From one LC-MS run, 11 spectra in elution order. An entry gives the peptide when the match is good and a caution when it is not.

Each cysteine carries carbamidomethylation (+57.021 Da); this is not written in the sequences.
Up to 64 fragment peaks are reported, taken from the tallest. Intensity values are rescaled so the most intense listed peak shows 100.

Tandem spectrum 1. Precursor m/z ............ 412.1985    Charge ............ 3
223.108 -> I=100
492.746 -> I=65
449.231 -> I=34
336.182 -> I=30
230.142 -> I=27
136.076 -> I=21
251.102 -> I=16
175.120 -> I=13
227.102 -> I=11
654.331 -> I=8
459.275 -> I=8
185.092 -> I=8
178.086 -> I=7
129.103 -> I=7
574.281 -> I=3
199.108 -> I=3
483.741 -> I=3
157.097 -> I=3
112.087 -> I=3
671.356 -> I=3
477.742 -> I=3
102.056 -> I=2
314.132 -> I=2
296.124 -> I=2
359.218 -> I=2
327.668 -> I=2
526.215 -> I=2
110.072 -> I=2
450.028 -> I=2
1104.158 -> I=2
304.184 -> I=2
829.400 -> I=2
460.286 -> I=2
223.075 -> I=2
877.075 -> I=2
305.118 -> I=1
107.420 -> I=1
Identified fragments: immonium E 102.056, immonium R-NH3 112.087, immonium Y 136.076, internal SP-CO 157.097, y1+ 175.120, internal SP 185.092, internal PE-CO 199.108, a2+ 223.108, internal PE 227.102, y3++ 230.142, b2+ 251.102, internal SPE-H2O 296.124, internal SPE 314.132, y5-NH3++ 327.668, y5++ 336.182, y7++ 449.231, y3+ 459.275, y8-H2O++ 483.741, y8++ 492.746, y9++ 574.281, y5-NH3+ 654.331, y5+ 671.356
Assignment: SYSPEPDQRR, 0.99

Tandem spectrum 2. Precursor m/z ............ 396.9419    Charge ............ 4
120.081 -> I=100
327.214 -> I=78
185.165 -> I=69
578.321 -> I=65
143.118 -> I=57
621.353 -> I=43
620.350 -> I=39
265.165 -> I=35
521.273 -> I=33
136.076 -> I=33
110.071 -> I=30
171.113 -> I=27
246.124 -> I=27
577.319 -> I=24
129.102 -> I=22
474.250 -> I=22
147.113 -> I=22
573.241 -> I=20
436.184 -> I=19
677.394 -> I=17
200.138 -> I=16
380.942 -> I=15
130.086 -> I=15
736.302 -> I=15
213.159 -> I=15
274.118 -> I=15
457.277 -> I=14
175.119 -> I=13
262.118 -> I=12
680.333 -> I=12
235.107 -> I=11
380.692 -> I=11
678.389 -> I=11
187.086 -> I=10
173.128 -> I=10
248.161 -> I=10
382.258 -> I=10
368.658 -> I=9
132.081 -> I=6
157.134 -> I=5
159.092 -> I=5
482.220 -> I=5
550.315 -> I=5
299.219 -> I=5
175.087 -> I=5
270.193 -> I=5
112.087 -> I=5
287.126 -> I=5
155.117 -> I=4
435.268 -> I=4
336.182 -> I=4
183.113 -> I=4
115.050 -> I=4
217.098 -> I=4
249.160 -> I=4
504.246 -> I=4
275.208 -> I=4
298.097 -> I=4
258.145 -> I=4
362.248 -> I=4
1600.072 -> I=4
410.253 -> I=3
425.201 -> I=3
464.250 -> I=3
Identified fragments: immonium H 110.071, immonium R-NH3 112.087, immonium F 120.081, y1-H2O+ 129.102, y1-NH3+ 130.086, immonium Y 136.076, y1+ 147.113, y2-H2O+ 258.145, b2+ 270.193, y4++ 287.126, a3+ 299.219, b3+ 327.214, y5++ 368.658, p-CH4SO++++ 380.692, p-CH4SO++++ iso1 380.942, b4-CH4SO+ 410.253, y6++ 425.201, y3+ 436.184, b4+ 474.250, y7++ 482.220, y4+ 573.241, y5+ 736.302
Assignment: RLGM[Oxidation]FNIYHCEK isolated at M+1, 0.99

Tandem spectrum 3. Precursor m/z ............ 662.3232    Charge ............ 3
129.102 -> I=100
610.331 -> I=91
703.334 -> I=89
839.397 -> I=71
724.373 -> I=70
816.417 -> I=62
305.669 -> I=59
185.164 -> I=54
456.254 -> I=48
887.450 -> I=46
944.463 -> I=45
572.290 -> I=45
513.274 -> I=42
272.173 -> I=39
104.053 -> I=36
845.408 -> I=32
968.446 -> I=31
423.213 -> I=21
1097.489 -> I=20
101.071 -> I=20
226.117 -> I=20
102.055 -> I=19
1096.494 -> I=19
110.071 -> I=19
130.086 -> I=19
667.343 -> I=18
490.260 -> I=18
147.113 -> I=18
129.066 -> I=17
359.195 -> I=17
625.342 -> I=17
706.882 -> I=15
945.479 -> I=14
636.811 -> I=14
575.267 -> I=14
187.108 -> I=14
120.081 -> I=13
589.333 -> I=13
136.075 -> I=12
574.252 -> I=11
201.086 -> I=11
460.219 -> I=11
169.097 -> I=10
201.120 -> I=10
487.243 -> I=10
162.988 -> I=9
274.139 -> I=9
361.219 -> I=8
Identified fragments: immonium Q 101.071, immonium E 102.055, immonium M 104.053, internal AG 129.066, internal AE 201.086, y2+ 272.173, y6++ 305.669, y4+ 456.254, y5+ 513.274, b4+ 572.290, y13-H2O++ 575.267, y6+ 610.331, y7+ 667.343, b5+ 703.334, y8+ 724.373, b6+ 816.417, y9+ 839.397, b7+ 887.450, b8+ 944.463, y10+ 968.446, y12+ 1096.494, y12+ iso1 1097.489
Assignment: RWTQMLAGAEDGGPGPSPR isolated at M+2, 0.99

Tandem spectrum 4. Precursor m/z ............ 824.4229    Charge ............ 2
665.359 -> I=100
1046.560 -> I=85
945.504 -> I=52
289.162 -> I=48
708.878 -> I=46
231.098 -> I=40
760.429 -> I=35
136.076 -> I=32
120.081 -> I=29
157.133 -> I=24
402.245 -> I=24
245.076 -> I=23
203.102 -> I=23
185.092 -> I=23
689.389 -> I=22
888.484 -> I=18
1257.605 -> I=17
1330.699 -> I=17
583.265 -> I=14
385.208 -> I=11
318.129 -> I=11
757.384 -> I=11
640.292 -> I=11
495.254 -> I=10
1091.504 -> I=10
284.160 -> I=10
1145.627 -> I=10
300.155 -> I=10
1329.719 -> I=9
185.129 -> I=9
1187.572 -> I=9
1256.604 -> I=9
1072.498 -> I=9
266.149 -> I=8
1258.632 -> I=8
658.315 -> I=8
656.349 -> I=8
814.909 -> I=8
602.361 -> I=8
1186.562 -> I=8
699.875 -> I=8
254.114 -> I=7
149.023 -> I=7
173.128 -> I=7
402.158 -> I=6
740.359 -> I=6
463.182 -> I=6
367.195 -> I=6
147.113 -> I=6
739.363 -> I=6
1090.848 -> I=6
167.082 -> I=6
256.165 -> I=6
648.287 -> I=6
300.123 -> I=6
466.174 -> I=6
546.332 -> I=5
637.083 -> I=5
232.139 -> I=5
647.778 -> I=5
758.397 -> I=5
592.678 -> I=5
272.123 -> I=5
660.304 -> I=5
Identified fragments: internal SP-H2O 167.082, internal SP 185.092, a2+ 203.102, b2+ 231.098, y2+ 232.139, internal SPS-H2O 254.114, internal PSV-H2O 266.149, internal SPS 272.123, internal PSV 284.160, y3+ 289.162, b3-H2O+ 300.123, b3+ 318.129, internal PSVT 385.208, y4+ 402.245, b6-H2O+ 583.265, y6+ 602.361, y14-H2O++ 656.349, y14++ 665.359, y7+ 689.389, y15-H2O++ 699.875, y15++ 708.878, y8+ 760.429, p-H2O++ 814.909, y9+ 888.484, y10+ 945.504, y11+ 1046.560, y12+ 1145.627, y14+ 1329.719
Assignment: TESPSVTGQASSLLGGR isolated at M+1, 0.99

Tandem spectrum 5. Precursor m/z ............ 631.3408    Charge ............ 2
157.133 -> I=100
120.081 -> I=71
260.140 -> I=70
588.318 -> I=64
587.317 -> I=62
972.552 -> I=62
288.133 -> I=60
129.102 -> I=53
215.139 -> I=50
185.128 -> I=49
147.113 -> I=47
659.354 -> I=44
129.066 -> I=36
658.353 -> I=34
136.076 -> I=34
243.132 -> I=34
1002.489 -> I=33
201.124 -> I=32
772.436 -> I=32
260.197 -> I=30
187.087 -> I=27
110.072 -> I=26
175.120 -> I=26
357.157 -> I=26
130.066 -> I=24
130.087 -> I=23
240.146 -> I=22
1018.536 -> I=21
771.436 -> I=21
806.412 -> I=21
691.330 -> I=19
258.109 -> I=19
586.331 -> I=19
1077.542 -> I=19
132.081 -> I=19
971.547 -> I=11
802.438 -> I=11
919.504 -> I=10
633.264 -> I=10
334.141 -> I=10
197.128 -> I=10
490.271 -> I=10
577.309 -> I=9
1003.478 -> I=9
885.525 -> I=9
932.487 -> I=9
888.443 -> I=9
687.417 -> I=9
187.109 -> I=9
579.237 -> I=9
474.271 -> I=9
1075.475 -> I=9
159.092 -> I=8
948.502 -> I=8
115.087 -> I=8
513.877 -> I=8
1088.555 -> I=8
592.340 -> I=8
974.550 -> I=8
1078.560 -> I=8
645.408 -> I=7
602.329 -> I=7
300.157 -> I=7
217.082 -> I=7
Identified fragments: y1-H2O+ 129.102, y1-NH3+ 130.087, y1+ 147.113, a2+ 157.133, b2+ 185.128, y2+ 260.197, b5+ 579.237, y10-NH3++ 587.317, y7-H2O+ 802.438, b8+ 888.443, y8+ 948.502, b9+ 1002.489, y9+ 1077.542
Assignment: ALEQDLPVNIK plus a sodium ion in place of a proton (+21.982 Da), site not determined, 0.90

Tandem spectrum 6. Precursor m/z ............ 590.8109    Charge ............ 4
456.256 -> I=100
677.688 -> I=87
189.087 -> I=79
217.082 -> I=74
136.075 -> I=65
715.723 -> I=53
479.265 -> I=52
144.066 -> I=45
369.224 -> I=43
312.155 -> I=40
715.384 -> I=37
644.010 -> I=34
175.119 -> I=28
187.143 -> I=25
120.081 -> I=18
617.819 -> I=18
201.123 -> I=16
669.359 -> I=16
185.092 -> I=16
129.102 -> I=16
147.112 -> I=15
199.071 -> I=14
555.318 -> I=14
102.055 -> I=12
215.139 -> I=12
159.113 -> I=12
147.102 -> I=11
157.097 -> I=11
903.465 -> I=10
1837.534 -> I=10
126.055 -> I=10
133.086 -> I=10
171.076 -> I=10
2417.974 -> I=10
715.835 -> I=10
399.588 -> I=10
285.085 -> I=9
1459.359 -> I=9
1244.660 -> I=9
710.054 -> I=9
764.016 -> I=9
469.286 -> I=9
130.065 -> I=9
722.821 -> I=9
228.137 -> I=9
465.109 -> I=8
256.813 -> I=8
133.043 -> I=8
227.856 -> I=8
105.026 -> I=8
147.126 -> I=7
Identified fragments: internal GV-CO 129.102, internal GV 157.097, y1+ 175.119, internal SP 185.092, internal TL-CO 187.143, a2+ 189.087, b2-H2O+ 199.071, internal VT 201.123, internal TL 215.139, b2+ 217.082, b3-H2O+ 312.155, y3+ 369.224, y4+ 456.256, y5+ 555.318, y11++ 617.819, y18+++ 644.010, y6+ 669.359, y19+++ 677.688, y20+++ 715.384, y20+++ iso1 715.723, b17++ 903.465
Assignment: DTLTSRPAQGVVTTLENVSPPR with a sodium ion in place of a proton (+21.982 Da) (unlocalised), 0.40

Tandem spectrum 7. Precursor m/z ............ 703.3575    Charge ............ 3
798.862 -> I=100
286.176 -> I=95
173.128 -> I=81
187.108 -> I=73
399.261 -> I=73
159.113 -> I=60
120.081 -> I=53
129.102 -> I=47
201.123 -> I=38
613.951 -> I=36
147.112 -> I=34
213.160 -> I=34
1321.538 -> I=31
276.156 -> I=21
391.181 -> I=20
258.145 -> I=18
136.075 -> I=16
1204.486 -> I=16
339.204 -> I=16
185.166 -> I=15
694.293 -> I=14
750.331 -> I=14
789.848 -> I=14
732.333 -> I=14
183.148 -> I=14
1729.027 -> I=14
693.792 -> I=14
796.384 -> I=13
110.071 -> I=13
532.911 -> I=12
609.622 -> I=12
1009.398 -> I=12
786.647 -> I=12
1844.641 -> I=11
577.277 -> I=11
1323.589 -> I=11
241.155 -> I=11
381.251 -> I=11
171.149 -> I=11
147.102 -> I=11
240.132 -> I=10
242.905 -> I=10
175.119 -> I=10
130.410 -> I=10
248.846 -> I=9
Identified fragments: immonium H 110.071, y1-H2O+ 129.102, y1+ 147.112, a2+ 159.113, internal VL-CO 185.166, b2+ 187.108, internal VL 213.160, y2-H2O+ 258.145, y2+ 276.156, b3+ 286.176, internal PLGA 339.204, b4-H2O+ 381.251, y3+ 391.181, b4+ 399.261, y13++ 693.792, y13++ iso1 694.293, y14++ 750.331, y15-H2O++ 789.848, y15++ 798.862
Assignment: SVVLIPLGAVDDGEHSQN[Deamidated]EK, 0.90

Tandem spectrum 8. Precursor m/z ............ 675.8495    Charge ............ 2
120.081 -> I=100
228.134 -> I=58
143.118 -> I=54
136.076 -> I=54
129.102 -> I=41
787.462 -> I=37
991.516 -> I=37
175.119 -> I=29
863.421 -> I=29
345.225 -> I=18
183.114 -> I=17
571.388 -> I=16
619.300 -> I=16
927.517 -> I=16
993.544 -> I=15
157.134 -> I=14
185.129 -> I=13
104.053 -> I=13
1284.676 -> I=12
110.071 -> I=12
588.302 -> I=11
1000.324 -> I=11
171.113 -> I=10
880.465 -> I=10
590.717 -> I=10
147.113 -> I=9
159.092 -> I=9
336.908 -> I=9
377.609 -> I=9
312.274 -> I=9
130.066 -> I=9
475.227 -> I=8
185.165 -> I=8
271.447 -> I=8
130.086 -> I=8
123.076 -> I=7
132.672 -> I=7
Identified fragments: immonium M 104.053, y1+ 175.119, b2+ 228.134, y3+ 345.225, y5+ 571.388, y7+ 787.462, y9-CH4SO+ 927.517, y9+ 991.516
Assignment: LNMGM[Oxidation]TDLLGLR isolated at M+1, 0.99

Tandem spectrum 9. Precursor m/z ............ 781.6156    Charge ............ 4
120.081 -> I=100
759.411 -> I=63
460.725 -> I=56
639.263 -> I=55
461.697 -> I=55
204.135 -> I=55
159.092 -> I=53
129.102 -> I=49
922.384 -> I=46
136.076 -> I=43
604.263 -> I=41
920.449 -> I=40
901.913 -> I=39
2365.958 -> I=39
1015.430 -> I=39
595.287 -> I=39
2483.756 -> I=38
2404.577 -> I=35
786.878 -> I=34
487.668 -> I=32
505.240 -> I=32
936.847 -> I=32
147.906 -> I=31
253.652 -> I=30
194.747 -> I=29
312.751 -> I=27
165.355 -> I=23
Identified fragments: immonium F 120.081, y1-H2O+ 129.102, immonium W 159.092, y2+ 204.135, b8++ 461.697, y4+ 505.240, b11++ 604.263, b5+ 639.263, y13++ 786.878, y15++ 901.913, b8+ 922.384, y8-NH3+ 1015.430
Assignment: NCHNLPEGVADLTEIDVNVQDHFWDGK isolated at M+1, 0.90

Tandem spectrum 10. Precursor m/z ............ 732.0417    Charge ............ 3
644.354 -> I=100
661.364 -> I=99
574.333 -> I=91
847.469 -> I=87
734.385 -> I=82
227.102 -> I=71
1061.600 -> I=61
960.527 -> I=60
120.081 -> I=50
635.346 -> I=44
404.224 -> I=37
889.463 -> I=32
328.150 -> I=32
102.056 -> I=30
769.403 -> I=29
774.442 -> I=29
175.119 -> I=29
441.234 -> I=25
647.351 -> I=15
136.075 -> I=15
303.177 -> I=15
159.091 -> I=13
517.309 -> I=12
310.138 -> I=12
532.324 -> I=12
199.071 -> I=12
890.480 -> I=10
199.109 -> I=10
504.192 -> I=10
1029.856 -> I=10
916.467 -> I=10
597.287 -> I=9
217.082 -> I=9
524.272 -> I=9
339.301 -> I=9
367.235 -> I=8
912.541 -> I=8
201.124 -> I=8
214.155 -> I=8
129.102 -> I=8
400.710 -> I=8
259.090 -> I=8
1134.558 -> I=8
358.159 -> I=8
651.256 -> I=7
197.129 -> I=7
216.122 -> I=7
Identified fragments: immonium E 102.056, immonium F 120.081, y1+ 175.119, internal SE-H2O 199.071, internal LS 201.124, a2+ 214.155, internal SE 217.082, internal EE 259.090, y3+ 303.177, internal EEV 358.159, y4+ 404.224, y5+ 517.309, b5-NH3+ 524.272, y6+ 574.333, y7+ 661.364, b7+ 769.403, y8+ 774.442, y9+ 889.463, b8+ 916.467, y10+ 960.527
Assignment: QLGIEEVFTSEADLSGITGAR isolated at M+1, 0.99

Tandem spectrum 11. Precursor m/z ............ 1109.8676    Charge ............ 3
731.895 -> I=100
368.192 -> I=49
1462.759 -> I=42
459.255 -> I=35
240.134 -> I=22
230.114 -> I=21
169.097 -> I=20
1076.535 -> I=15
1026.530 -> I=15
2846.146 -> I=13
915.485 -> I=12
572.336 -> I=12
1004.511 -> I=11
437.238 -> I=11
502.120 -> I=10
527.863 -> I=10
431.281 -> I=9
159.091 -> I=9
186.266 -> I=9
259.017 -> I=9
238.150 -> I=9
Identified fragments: internal PA 169.097, internal PAA 240.134, internal PAAQ 368.192, internal PPEL 437.238, y4+ 459.255, y5+ 572.336, y13++ 731.895, y17++ 915.485, y9+ 1026.530, y13+ 1462.759
Assignment: TAM[Oxidation]DIFVCTYFMPAAQPPELPEVELPTNK isolated at M+2, 0.35; else TAMDIFVCTYFM[Oxidation]PAAQPPELPEVELPTNK isolated at M+2, 0.25

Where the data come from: Sample from Macaca mulatta. Pharmacoproteomics of rhesus macaque cerebrospinal fluid after a single oral dose of the BACE inhibitor MBI-4 or vehicle, to find in vivo BACE1 substrates. CSF was sampled before dosing and at 12 and 24 h after dosing, with three animals per dose level. Sample details: material: cerebrospinal fluid. Enzyme: trypsin. Setup: Q Exactive, HCD.